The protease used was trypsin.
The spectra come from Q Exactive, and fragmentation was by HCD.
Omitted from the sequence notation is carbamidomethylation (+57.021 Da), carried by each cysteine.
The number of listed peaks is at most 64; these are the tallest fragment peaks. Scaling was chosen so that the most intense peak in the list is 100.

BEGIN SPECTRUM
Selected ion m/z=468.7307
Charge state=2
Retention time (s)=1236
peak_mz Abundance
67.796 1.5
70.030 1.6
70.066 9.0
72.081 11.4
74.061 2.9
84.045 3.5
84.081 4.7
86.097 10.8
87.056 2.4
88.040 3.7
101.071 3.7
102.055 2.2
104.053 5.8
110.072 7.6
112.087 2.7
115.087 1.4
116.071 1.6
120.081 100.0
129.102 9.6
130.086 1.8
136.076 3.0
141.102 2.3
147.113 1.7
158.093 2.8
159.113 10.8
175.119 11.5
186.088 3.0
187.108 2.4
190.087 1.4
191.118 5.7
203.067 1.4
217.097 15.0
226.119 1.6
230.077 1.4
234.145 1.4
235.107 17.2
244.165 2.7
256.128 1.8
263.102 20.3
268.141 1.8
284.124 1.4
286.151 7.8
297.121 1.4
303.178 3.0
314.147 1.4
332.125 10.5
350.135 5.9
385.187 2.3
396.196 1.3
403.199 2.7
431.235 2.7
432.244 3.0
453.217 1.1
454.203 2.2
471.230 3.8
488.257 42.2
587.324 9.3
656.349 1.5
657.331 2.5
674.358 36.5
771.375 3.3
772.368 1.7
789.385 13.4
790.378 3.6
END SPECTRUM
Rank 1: FDSVGQQR
Estimated confidence: 0.99
Molecular formula: C39H61N13O14; Explained intensity: 73%; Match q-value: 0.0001; Measured neutral mass: 935.447 Da
Assignments: imm(V) (72.081), imm(Q-NH3) (84.045), imm(D) (88.040), imm(Q) (101.071), imm(R-NH3) (112.087), imm(F) (120.081), y1-NH3 (158.093), internal-SV-CO (159.113), y1 (175.119), internal-GQ (186.088), internal-SV (187.108), internal-DS (203.067), a2 (235.107), b2 (263.102), y2-NH3 (286.151), y2 (303.178), internal-GQQ (314.147), b3-H2O (332.125), b3 (350.135), y3 (431.235), y4-NH3 (471.230), y4 (488.257), y5 (587.324), y6-H2O (656.349), y6-NH3 (657.331), y6 (674.358), y7-H2O (771.375), y7 (789.385)